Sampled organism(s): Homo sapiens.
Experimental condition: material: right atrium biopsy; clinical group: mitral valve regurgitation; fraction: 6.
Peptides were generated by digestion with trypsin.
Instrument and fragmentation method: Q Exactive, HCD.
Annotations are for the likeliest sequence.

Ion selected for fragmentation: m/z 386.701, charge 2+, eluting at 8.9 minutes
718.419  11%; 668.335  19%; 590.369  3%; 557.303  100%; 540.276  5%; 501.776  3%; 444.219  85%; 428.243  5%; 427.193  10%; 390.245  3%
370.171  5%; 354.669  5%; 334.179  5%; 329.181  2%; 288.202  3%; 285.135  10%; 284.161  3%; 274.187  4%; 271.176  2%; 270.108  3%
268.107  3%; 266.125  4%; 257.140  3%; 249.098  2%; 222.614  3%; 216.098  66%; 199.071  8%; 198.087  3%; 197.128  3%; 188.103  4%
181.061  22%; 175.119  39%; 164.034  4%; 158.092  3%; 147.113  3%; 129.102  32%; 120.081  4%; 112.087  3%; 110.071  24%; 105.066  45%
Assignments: [(175.119, "y(1) +R"), (444.219, "y(4) +GPD"), (222.614, "y(4)^2+"), (557.303, "y(5) +I"), (216.098, "b(2) +SQ"), (329.181, "b(3) +I"), (158.092, "y(1)-17"), (370.171, "y(3)-17"), (427.193, "y(4)-17"), (540.276, "y(5)-17"), (668.335, "y(6)-17"), (334.179, "y(6)-18^2+"), (198.087, "b(2)-18"), (199.071, "b(2)-17"), (188.103, "a(2)"), (270.108, "internal-GPD"), (112.087, "imm(R-17)")]
Plausible peptides: {"SQIGPDR": "moderate, 75%"}